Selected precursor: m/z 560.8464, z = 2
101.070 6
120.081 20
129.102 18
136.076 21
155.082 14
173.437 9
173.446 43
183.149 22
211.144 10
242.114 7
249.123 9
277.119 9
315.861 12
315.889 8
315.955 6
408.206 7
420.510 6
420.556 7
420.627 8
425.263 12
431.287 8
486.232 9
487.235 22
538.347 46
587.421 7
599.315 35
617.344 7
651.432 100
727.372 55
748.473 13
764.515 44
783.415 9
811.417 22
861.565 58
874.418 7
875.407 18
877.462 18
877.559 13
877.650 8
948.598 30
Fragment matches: y(3) (425.26) | y(4) (538.35) | y(5) (651.43) | y(6) (764.52) | y(7) (861.57) | y(7)++ (431.29) | y(8) (948.60) | b(2)-H2O (155.08) | b(3)-H2O (242.11) | int(PI-CO) (183.15) | int(PI) (211.14)
Top hit: ATSPIIIHRL, confident
Molecular formula: C51H89N15O13
Theoretical neutral mass: 1119.6764 Da
Error: +1.6 ppm
Backbone bonds with an ion: 6 of 9
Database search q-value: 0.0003
Protein match: Origin recognition complex subunit 3 (ORC3, Q9UBD5)
Taxon: Homo sapiens
Precursor neutral mass: 1119.678 Da
Residues the ladder does not order: A1-T2, H8-L10

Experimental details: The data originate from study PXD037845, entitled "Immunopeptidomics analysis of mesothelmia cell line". The sample was sourced from Homo sapiens. The samples were not digested with a protease. Spectra were acquired on Orbitrap Fusion.